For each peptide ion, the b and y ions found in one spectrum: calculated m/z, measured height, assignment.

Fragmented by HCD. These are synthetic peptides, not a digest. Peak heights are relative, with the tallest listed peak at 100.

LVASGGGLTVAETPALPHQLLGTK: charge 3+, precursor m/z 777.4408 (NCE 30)
147.113  4 = y1; 213.160  94 = b2; 248.160  2 = y2; 284.197  19 = b3; 305.182  14 = y3; 371.229  6 = b4;
398.737  4 = y7 2+; 418.266  9 = y4; 428.250  4 = b5; 447.264  15 = y8 2+; 485.272  6 = b6; 503.806  4 = y9 2+;
531.350  7 = y5; 539.324  2 = y10 2+; 542.293  5 = b7; 587.851  28 = y11 2+; 638.375  15 = y12 2+; 655.377  4 = b8;
659.409  9 = y6; 702.896  4 = y13 2+; 738.414  23 = y14 2+; 756.425  6 = b9; 787.949  8 = y15 2+; 796.468  6 = y7;
838.473  16 = y16 2+; 893.520  100 = y8; 895.015  1 = y17 2+; 923.525  1 = y18 2+; 952.036  2 = y19 2+; 980.547  7 = y20 2+;
1006.604  13 = y9; 1024.063  6 = y21 2+; 1059.581  16 = y22 2+; 1077.641  7 = y10; 1174.694  90 = y11; 1275.742  24 = y12;
1404.785  13 = y13; 1475.822  21 = y14; 1574.890  3 = y15; 1675.938  2 = y16

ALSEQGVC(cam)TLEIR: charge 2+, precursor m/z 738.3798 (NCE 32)
175.119  17 = y1; 185.128  36 = b2; 272.160  16 = b3; 288.203  30 = y2; 401.203  5 = b4; 417.246  19 = y3;
530.330  13 = y4; 538.282  5 = y9 2+; 586.283  3 = b6; 631.377  23 = y5; 685.352  2 = b7; 791.408  78 = y6;
890.476  20 = y7; 947.498  100 = y8; 1059.514  5 = b10; 1075.556  39 = y9; 1204.599  12 = y10; 1291.631  28 = y11

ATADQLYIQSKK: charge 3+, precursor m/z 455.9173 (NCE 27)
147.113  5 = y1; 173.092  26 = b2; 275.208  3 = y2; 302.195  2 = y5 2+; 362.240  10 = y3; 383.727  4 = y6 2+;
440.269  3 = y7 2+; 487.215  3 = b5; 490.298  16 = y4; 504.298  14 = y8 2+; 561.811  34 = y9 2+; 597.330  100 = y10 2+;
600.299  3 = b6; 603.382  27 = y5; 647.854  38 = y11 2+; 766.446  33 = y6; 879.530  14 = y7; 1007.588  2 = y8;
1122.615  3 = y9